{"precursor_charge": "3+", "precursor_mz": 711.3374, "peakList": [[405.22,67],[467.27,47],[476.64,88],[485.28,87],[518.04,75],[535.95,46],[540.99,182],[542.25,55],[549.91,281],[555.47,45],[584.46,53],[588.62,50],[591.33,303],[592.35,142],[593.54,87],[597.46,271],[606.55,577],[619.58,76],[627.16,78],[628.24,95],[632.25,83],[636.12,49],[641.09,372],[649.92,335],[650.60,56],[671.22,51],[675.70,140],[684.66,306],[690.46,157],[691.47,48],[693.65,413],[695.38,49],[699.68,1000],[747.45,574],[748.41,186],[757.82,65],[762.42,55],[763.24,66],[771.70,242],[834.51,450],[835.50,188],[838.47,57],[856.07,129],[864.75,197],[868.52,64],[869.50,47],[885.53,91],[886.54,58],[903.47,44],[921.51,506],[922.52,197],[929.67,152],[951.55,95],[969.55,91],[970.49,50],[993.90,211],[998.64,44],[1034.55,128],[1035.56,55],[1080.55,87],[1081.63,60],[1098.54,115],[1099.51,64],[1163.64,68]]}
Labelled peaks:
405.22  y(3)
591.33  y(4)
690.46  y(5)
747.45  y(6)
834.51  y(7)
921.51  y(8)
1034.55  y(9)
518.04  y(9)++
1163.64  y(10)
969.55  b(8)
485.28  b(8)++
1098.54  b(9)
549.91  b(9)++
606.55  b(10)++
649.92  b(11)++
693.65  b(12)++
771.70  b(14)++
864.75  b(15)++
903.47  y(8)-H2O
885.53  y(15)-H2O++
838.47  b(7)-H2O
1080.55  b(9)-H2O
540.99  b(9)-H2O++
597.46  b(10)-H2O++
641.09  b(11)-H2O++
762.42  b(14)-H2O++
951.55  y(16)++ or b(8)-H2O
592.35  y(4) isotope
691.47  y(5) isotope
748.41  y(6) isotope
835.50  y(7) isotope
922.52  y(8) isotope
970.49  b(8) isotope
1035.56  y(9) isotope
1081.63  b(9)-H2O isotope
1099.51  b(9) isotope
Proposed peptides:
* ETNVHC[Propionamide]TLELSSGVWEEK [0.65]

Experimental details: Taxonomy: Mus musculus. Conditions of this sample: strain: Neuro2A; material: cells; extract: anti-FLAG immunoprecipitate, SDS-PAGE separated. Enzymatic digestion was performed using trypsin. Source instrument: LTQ Orbitrap. Fragment tolerance: 0.5 m/z.